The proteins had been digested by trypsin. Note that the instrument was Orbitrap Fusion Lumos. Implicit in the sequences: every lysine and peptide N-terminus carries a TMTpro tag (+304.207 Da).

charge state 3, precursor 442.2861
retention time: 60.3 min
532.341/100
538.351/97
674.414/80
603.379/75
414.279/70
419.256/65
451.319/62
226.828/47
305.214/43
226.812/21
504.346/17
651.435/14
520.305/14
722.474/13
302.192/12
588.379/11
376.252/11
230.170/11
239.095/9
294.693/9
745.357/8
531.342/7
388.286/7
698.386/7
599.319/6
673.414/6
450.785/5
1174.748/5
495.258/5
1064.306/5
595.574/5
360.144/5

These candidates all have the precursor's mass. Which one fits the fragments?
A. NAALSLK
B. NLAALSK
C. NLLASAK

Candidate B.

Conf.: 0.99
Matched peaks: 532.341 [b2] | 538.351 [y2] | 674.414 [b4] | 603.379 [b3] | 419.256 [b1] | 451.319 [y1] | 305.214 [tag ion] | 504.346 [a2] | 651.435 [y3] | 722.474 [y4]